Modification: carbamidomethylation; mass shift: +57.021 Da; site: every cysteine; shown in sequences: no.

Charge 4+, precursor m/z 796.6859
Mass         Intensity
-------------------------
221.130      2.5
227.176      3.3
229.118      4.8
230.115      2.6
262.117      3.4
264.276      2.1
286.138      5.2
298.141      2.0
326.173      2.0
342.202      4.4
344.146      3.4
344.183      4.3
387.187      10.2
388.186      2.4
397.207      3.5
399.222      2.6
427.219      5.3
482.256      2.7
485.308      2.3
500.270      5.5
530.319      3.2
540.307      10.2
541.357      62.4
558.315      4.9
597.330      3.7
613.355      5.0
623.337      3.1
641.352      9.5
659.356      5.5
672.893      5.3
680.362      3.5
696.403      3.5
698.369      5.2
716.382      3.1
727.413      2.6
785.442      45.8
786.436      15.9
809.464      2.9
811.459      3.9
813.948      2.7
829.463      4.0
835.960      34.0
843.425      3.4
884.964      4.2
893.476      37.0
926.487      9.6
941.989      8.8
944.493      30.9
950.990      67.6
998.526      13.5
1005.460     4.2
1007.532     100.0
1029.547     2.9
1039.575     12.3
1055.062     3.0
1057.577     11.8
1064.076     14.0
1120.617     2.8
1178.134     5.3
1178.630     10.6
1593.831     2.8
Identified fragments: 227.176 LI internal, 229.118 ID internal, 286.138 GID internal, 298.141 PEA internal, 326.173 b3-H2O, 342.202 IDL internal, 344.146 IDD internal, 344.183 b3, 387.187 TGID internal, 397.207 PEAV internal, 399.222 GIDL internal, 427.219 b4-H2O, 530.319 a5, 540.307 b5-H2O, 541.357 y4, 558.315 b5, 641.352 b6-H2O, 659.356 b6, 698.369 b7-H2O, 716.382 b7, 785.442 y14++, 811.459 b8-H2O, 829.463 b8, 835.960 y15++, 884.964 y16-NH3++, 893.476 y16++, 926.487 b9-H2O, 941.989 y17-H2O++, 944.493 b9, 950.990 y17++, 998.526 y18-H2O++, 1007.532 y18++, 1039.575 b10-H2O, 1055.062 y19-H2O++, 1057.577 b10, 1064.076 y19++, 1120.617 y20++, 1178.134 y21++, 1178.630 y21++ iso1
Proposed peptide: TLETLTGIDLIIDDTPEAVILSGFDPIRR
Chance of being right: 90%
Other possibilities: n/a
Monoisotopic mass: 3182.7075 Da
Intensity explained: 87%
Bond coverage: 13 of 28
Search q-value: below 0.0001
Protein match: Ribonuclease Y (rny, O31774)
Residues: 235-263
Precursor neutral mass: 3182.714 Da

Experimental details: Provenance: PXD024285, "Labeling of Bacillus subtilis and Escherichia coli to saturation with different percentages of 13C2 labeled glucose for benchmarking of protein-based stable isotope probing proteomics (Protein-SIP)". The study covers Escherichia coli and Bacillus subtilis subsp. subtilis 6051-HGW. Benchmark for protein-based stable isotope probing: Escherichia coli and Bacillus subtilis pure cultures were grown to saturation labeling with glucose in which 0 to 10% was replaced by single-carbon labeled 13C2 glucose (eight levels, triplicate cultures). Proteomes were measured to test algorithms estimating 13C content of peptides. Sample details: strain: ATCC 6051; material: cells; medium: Bacillus minimal medium with glucose; treatment: glucose-2-13C labeling; dose: 0% 13C2 glucose (natural abundance). Digest: trypsin. Run on Q Exactive Plus, fragmented with HCD.